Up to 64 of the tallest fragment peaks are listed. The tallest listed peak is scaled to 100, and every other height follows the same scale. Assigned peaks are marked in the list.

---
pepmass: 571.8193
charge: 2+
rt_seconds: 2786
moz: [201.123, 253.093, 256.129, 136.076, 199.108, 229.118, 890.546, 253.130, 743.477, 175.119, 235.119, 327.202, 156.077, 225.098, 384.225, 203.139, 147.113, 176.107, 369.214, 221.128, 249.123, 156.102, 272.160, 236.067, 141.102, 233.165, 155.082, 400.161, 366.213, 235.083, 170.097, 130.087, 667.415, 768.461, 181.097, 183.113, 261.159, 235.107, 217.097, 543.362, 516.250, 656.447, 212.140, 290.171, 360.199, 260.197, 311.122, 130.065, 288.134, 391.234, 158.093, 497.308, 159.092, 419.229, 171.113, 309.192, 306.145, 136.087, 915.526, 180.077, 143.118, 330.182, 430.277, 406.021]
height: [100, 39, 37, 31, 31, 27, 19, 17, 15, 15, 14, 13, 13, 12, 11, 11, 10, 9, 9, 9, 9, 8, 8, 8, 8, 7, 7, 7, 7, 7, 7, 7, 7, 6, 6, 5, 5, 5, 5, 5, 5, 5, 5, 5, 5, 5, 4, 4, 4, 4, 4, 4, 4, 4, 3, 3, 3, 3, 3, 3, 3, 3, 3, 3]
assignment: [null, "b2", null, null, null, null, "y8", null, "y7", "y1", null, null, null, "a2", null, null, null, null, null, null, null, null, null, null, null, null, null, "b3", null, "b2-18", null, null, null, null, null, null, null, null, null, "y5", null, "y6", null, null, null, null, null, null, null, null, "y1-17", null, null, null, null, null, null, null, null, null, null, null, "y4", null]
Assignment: DHFSILALAR (confidence 0.99)
Modifications: none; Molecular formula: C52H83N15O14; Theoretical neutral mass: 1141.6244 Da; Mass error: -0.3 ppm; Matched intensity: 19%; Cleavages seen: 6 of 9; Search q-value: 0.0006; Organism: Equus caballus

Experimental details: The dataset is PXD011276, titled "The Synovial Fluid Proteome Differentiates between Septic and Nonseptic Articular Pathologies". The sample was sourced from Equus caballus. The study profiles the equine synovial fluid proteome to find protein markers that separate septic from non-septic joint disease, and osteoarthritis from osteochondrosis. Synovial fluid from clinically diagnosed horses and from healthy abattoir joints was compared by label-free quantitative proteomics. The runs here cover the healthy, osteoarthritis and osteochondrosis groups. The enzyme used for digestion was trypsin. The spectra were recorded on Q Exactive.